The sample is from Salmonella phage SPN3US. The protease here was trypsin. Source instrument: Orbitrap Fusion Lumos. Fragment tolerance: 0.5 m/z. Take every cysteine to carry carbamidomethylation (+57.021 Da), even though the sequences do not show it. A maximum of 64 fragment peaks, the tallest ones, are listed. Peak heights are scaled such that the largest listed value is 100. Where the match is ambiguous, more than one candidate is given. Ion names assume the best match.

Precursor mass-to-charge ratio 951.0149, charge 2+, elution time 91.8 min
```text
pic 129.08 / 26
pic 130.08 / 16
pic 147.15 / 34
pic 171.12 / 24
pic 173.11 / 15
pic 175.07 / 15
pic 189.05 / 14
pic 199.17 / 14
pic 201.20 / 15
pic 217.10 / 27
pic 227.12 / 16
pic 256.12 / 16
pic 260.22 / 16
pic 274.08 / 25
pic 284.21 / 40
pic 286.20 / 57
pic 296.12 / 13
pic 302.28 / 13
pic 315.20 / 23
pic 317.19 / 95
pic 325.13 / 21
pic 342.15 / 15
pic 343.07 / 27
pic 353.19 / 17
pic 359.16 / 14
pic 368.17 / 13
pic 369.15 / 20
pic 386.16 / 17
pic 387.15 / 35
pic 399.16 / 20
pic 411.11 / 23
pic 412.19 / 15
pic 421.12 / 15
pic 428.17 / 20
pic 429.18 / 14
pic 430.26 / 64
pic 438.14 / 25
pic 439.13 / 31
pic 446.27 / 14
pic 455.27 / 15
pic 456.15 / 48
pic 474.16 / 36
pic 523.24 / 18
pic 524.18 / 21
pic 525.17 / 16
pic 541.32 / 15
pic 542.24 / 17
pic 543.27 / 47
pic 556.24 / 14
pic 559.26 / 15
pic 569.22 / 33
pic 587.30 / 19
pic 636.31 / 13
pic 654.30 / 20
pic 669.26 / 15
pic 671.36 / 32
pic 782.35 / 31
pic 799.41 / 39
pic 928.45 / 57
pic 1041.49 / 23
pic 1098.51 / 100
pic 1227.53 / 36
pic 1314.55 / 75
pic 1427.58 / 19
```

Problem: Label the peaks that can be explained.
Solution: 147.15: y1 | 260.22: y2 | 317.19: y3 | 430.26: y4 | 543.27: y5 | 671.36: y6 | 799.41: y7 | 928.45: y8 | 1041.49: y9 | 1098.51: y10 | 1227.53: y11 | 1314.55: y12 | 1427.58: y13 | 171.12: b2 | 286.20: b3 | 387.15: b4 | 474.16: b5 | 587.30: b6 | 129.08: y1-H2O | 654.30: y6-NH3 | 369.15: b4-H2O | 456.15: b5-H2O | 569.22: b6-H2O | 359.16: a4 | 446.27: a5 | 559.26: a6

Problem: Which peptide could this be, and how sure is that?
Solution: LGDTSLSEGLEQQLLGLK
Certainty: 99%

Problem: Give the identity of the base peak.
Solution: The signal at m/z 1098.51 corresponds to y10, namely the last 10 residues (GLEQQLLGLK), charge 1+.

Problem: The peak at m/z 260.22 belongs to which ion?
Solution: m/z 260.22 is labelled y2, which refers to the last 2 residues (LK), charge 1+.